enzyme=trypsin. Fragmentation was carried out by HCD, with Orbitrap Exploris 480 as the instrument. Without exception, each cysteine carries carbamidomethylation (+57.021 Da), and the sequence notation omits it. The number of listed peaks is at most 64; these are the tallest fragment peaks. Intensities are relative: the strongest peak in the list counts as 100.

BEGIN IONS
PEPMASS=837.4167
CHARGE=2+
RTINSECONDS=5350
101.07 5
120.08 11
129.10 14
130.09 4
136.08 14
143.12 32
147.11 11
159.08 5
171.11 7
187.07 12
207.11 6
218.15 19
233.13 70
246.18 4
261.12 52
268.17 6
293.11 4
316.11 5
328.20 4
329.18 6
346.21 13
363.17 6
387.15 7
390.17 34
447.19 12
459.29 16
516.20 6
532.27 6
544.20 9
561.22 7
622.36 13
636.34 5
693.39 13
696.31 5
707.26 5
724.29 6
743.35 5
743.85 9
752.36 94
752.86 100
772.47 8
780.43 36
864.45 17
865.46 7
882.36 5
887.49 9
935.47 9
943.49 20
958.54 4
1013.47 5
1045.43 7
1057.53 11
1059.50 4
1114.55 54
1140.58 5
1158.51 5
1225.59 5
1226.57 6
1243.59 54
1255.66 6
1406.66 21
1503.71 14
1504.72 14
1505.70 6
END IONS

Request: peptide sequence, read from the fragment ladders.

The neutral mass calculated from the precursor m/z 837.4167 and charge 2+ is 1672.819 Da.

y series, C-terminal residue first, counted from water plus a proton (19.018):
y1 147.11: +128.09 = K
y2 218.15: +71.04 = A
y3 346.21: +128.06 = Q
y4 459.29: +113.08 = L/I
y5 622.36: +163.07 = Y
y6 693.39: +71.03 = A
y7 780.43: +87.04 = S
y8 943.49: +163.06 = Y
y9 1057.53: +114.04 = N
y10 1114.55: +57.02 = G
y11 1243.59: +129.04 = E
y12 1406.66: +163.07 = Y
y13 1503.71: +97.05 = P
Last y -> MH+ (whole peptide): 170.12 = maybe A + V, or G + L/I; order not shown

Start at 1.007 (a proton) and follow the b series from the N-terminus:
b2 171.11: +170.10 = maybe A + V, or G + L/I; order not shown
b3 268.17: +97.06 = P

What the steps support is [170.10]PYEGNYSAYLQAK; they leave the rest open. Read L as L or I.

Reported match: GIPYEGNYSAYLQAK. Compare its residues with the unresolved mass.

Gap 170.10 -> GI (170.106)
The whole peptide comes to 1672.810 Da, against 1672.819 measured.

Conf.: 99%
Labelled peaks: [(147.11, "y1"), (218.15, "y2"), (346.21, "y3"), (459.29, "y4"), (622.36, "y5"), (693.39, "y6"), (780.43, "y7"), (943.49, "y8"), (1057.53, "y9"), (1114.55, "y10"), (1243.59, "y11"), (1406.66, "y12"), (1503.71, "y13"), (752.36, "y13++"), (171.11, "b2"), (268.17, "b3"), (129.10, "y1-H2O"), (130.09, "y1-NH3"), (328.20, "y3-H2O"), (329.18, "y3-NH3"), (1225.59, "y11-H2O"), (1226.57, "y11-NH3"), (743.35, "y13-H2O++"), (143.12, "a2"), (159.08, "int SA"), (187.07, "int EG"), (233.13, "int PY-CO"), (261.12, "int PY"), (293.11, "int YE"), (390.17, "int PYE"), (447.19, "int PYEG"), (101.07, "imm(Q)"), (136.08, "imm(Y)"), (752.86, "y13++ isotope"), (1504.72, "y13 isotope")]